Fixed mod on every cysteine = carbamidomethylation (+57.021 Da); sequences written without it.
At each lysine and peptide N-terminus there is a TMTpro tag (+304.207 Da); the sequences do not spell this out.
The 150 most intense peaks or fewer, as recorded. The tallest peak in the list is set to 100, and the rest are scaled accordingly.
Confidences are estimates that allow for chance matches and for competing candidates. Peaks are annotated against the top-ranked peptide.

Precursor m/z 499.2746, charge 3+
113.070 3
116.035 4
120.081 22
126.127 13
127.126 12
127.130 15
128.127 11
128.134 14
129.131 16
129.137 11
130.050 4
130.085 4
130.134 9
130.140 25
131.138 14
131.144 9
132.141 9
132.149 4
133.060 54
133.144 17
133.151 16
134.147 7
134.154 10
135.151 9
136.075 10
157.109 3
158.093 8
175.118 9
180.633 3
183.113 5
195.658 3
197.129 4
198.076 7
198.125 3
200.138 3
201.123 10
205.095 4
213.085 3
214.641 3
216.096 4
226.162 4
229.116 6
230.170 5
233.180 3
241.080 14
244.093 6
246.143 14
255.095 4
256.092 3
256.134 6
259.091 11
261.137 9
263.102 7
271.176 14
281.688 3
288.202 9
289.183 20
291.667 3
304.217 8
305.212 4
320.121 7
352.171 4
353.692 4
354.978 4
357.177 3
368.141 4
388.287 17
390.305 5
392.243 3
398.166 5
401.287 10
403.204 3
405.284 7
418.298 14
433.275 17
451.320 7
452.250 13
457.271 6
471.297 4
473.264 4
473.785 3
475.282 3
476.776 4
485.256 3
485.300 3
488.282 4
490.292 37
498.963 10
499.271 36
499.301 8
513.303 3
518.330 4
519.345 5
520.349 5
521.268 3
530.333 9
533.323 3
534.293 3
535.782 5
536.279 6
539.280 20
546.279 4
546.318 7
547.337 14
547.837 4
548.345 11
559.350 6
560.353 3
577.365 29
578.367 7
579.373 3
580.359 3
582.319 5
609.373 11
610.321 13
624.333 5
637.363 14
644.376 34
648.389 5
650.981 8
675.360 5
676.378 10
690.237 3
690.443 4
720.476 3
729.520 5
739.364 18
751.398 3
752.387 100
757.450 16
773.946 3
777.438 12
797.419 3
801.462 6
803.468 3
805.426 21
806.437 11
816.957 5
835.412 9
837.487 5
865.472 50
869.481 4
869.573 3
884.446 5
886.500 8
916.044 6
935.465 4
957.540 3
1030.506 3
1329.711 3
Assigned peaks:
ion	m/z
y1	175.118
y2	288.202
y3	401.287
y4	530.333
y5	644.376
y6	757.450
y7	886.500
y8	957.540
b1	452.250
b2	539.280
b3	610.321
b4	739.364
y1-H2O	157.109
y1-NH3	158.093
y2-NH3	271.176
y4-NH3	513.303
y7-NH3	869.481
b2-CH4SO	475.282
b2-H2O	521.268
b3-CH4SO	546.318
b4-CH4SO	675.360
a3	582.319
internal-EIN	357.177
whole tag	305.212
reporter ion	126.127
reporter ion	127.126
reporter ion	127.130
reporter ion	128.127
reporter ion	128.134
reporter ion	129.131
reporter ion	129.137
reporter ion	130.134
reporter ion	130.140
reporter ion	131.138
reporter ion	131.144
reporter ion	132.141
reporter ion	132.149
reporter ion	133.144
reporter ion	133.151
reporter ion	134.147
reporter ion	134.154
reporter ion	135.151
Candidate: M[Oxidation]SAEINEIIR
Confidence: confident
Lower-ranked matches: none
Formula: C57[13C]7H111N15[15N]2O21S
Mass error: -1.1 ppm
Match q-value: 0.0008
Protein match: Vinculin (VCL, P18206)
Position in protein: 237-246
Stretches of unproven order: none

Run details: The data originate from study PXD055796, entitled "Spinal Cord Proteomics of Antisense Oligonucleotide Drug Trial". The analysed material came from Homo sapiens. Conditions of this sample: run type: fraction series; material: spinal cord tissue; extract: high-pH reversed-phase peptide fraction; fraction: 57. Digestion enzyme: trypsin. Instrument = Orbitrap Astral; fragmentation = HCD.